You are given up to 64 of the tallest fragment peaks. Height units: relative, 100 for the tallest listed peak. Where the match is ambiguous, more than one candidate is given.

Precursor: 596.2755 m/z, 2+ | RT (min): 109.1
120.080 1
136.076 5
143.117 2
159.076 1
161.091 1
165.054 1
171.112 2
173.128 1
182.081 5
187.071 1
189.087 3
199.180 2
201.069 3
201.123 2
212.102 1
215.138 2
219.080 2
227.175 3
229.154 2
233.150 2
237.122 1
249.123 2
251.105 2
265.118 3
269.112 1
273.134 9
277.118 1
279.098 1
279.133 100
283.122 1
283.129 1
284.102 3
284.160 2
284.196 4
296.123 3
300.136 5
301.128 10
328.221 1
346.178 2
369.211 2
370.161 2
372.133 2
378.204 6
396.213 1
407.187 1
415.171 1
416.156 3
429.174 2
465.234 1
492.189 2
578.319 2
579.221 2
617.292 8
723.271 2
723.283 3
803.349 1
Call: GIIANPNC(cam)TTM, tentative
Assignments: y2 at 251.105, y6 at 723.283, b2 at 171.112, b3 at 284.196, a2 at 143.117

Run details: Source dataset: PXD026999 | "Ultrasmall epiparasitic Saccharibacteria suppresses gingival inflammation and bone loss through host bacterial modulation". Organism of origin: Schaalia odontolytica. Sample details: material: cell wall; medium: brain heart infusion (BHI) broth; time: 24 h growth; extract: mutanolysin-released cell wall proteins. Protease: trypsin. The data come from Orbitrap Fusion.